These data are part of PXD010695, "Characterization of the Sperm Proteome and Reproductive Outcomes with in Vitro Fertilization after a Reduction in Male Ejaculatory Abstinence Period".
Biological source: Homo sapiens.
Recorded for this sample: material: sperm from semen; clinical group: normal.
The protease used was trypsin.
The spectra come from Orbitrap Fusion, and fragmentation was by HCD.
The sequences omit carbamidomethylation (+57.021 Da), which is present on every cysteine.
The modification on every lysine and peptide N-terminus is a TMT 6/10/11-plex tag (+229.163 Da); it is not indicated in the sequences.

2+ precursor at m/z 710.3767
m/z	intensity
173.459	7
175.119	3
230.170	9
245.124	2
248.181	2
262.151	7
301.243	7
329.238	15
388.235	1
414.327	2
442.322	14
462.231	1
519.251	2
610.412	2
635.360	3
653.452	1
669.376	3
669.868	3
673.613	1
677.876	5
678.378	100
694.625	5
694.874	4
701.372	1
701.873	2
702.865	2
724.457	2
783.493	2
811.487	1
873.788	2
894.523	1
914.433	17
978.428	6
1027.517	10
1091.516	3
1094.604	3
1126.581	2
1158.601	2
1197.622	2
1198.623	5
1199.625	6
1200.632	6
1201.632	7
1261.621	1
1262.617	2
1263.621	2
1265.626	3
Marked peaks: 175.119 [y1 +R]; 262.151 [y2 +S]; 462.231 [y4 +AE]; 978.428 [y9]; 1091.516 [y10 +L]; 329.238 [b1 +V]; 442.322 [b2 +L]; 610.412 [b4 +PA]; 724.457 [b5 +N]; 811.487 [b6 +S]; 1158.601 [b9 +M[Oxidation]AE]; 245.124 [y2-NH3]; 914.433 [y9-CH4SO]; 1027.517 [y10-CH4SO]; 894.523 [b7-CH4SO]; 1094.604 [b9-CH4SO]; 301.243 [a1]; 414.327 [a2]; 783.493 [a6]; 678.378 [prec-CH4SO^2]; 701.372 [prec-H2O^2]; 230.170 [whole tag]; 701.873 [prec-H2O^2 M+1]
Rank 1: VLPANSM[Oxidation]AESR
How sure: 0.99
Other candidates: none
Molecular formula: C56[13C]4H103N16[15N]O20S
Monoisotopic mass: 1418.7391 Da
Mass error: -0.1 ppm
Backbone bonds with an ion: 8 of 10
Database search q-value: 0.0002
Species: Homo sapiens